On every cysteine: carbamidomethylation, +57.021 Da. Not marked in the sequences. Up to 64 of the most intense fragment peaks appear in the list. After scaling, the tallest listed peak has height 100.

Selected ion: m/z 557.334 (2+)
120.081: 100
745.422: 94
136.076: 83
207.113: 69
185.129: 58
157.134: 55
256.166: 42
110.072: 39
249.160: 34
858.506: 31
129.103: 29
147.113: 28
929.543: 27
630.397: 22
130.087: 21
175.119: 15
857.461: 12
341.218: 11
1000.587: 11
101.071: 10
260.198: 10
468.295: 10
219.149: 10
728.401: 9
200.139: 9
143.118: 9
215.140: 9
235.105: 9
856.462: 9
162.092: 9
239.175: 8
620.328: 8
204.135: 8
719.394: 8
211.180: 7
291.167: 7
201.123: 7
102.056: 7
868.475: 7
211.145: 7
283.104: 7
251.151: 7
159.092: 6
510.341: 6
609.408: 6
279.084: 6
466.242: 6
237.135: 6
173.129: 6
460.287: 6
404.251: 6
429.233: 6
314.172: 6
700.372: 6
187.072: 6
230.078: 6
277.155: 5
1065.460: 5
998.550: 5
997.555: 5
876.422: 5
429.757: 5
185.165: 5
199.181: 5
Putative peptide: LAALN(deam)GLTLAR
P(correct): 0.99
Alternative assignments: none found
Formula: C49H88N14O15
Theoretical neutral mass: 1112.6554 Da
Taxon: Gallus gallus
Observed mass: 1112.653 Da
Fragment matches:
m/z 157.134: a2
m/z 175.119: y1
m/z 185.129: b2
m/z 256.166: b3
m/z 429.757: y8(2+)
m/z 460.287: y4
m/z 630.397: y6
m/z 728.401: y7-17
m/z 745.422: y7
m/z 858.506: y8
m/z 929.543: y9
m/z 1000.587: y10

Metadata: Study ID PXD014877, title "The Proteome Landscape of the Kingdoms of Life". Recorded for this sample: organism: Gallus gallus; fraction: high-pH fraction 7. Protein cleavage by trypsin. Acquired on Q Exactive with HCD.